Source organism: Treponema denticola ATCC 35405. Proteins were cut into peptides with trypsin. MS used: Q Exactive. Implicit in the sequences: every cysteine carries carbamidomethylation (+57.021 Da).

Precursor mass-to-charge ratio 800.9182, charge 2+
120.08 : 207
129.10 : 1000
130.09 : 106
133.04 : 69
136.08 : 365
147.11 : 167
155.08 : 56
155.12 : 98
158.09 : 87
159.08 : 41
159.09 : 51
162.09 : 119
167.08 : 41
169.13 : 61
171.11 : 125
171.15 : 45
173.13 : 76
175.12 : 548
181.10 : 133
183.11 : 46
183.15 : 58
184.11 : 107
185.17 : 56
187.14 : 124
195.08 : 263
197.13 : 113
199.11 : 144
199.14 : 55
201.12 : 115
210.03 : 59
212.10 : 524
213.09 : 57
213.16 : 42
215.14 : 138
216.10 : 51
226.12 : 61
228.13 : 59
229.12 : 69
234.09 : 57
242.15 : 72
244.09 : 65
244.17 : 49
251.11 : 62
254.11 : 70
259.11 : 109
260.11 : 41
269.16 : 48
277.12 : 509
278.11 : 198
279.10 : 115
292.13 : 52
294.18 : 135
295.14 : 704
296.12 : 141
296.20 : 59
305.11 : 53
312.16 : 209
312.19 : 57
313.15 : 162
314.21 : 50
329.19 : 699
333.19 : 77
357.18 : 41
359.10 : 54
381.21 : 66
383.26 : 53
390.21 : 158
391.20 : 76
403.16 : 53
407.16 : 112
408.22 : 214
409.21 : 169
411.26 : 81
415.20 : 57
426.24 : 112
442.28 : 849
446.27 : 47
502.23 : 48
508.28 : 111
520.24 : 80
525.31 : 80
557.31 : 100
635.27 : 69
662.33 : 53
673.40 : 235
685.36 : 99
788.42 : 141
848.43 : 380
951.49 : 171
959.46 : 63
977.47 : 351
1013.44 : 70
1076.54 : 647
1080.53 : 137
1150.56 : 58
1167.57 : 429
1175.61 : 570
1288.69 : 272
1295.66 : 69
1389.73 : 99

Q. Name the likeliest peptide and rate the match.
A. NPTLVVEYQDIPGR
Assignment confidence: 99%
Alternatives: none

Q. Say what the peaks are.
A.
175.12,y1
329.19,y3
442.28,y4
557.31,y5
685.36,y6
848.43,y7
977.47,y8
1076.54,y9
1175.61,y10
1288.69,y11
1389.73,y12
212.10,b2
313.15,b3
426.24,b4
525.31,b5
158.09,y1-NH3
312.16,y3-NH3
959.46,y8-H2O
195.08,b2-NH3
295.14,b3-H2O
296.12,b3-NH3
408.22,b4-H2O
409.21,b4-NH3
508.28,b5-NH3
184.11,a2
155.08,PG internal
171.11,PT-CO internal
171.15,VV-CO internal
181.10,PT-H2O internal
185.17,LV-CO internal
187.14,TL-CO internal
197.13,TL-H2O internal
199.11,PT internal
199.14,VV internal
201.12,VE-CO internal
213.16,LV internal
215.14,TL internal
216.10,QD-CO internal
229.12,VE internal
244.09,QD internal
292.13,YQ internal
294.18,PTL-H2O internal
296.20,TLV-H2O internal
312.19,PTL internal
314.21,TLV internal
357.18,QDI internal
407.16,YQD internal
520.24,VEYQ internal
136.08,imm(Y)

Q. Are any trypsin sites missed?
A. No site was missed.

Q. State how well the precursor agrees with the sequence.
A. Error in ppm: -2.4 (calculated m/z 800.9201).